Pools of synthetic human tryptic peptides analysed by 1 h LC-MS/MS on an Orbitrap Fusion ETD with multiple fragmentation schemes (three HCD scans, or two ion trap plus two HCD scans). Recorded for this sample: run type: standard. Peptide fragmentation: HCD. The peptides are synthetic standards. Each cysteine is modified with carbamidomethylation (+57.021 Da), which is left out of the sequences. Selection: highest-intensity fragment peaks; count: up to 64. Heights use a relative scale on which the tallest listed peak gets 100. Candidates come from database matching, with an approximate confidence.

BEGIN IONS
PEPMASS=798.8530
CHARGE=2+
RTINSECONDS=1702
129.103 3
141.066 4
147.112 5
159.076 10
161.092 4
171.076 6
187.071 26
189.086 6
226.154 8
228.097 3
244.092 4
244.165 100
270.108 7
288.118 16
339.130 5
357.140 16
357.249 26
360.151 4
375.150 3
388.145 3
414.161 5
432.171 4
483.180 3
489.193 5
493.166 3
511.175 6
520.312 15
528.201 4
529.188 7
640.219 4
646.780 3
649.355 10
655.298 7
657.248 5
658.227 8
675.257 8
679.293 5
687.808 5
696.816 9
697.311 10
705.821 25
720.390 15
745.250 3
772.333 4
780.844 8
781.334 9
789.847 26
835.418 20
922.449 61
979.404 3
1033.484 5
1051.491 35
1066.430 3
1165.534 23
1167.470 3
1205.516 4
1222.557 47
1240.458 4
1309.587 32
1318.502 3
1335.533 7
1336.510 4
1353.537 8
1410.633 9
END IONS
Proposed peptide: GETSGNESDAEYLPK
Confidence: very strong
Close rivals: none in contention
Modified residues: none | Chemical formula: C66H101N17O29 | Calculated mass: 1595.6951 Da | Precursor error: -2.3 ppm | Matched intensity: 89% | Bond coverage: 13 of 14 | Precursor neutral mass: 1595.691 Da
Fragment matches:
129.103,y1-H2O
147.112,y1
159.076,a2
161.092,internal TS-CO
171.076,internal TS-H2O
187.071,b2
189.086,internal TS
226.154,y2-H2O
244.092,internal NE
244.165,y2
270.108,b3-H2O
288.118,b3
357.140,b4-H2O
357.249,y3
360.151,internal TSGN
375.150,b4
388.145,internal SGNE
414.161,b5-H2O
432.171,b5
520.312,y4
528.201,b6-H2O
529.188,b6-NH3
646.780,y12-NH3 2+
649.355,y5
655.298,y12 2+
657.248,b7-H2O
658.227,b7-NH3
675.257,b7
696.816,y13-H2O 2+
697.311,y13-NH3 2+
705.821,y13 2+
720.390,y6
789.847,parent-H2O 2+
835.418,y7
922.449,y8
1033.484,y9-H2O
1051.491,y9
1165.534,y10
1222.557,y11
1240.458,b12
1309.587,y12
1335.533,b13-H2O
1336.510,b13-NH3
1353.537,b13
1410.633,y13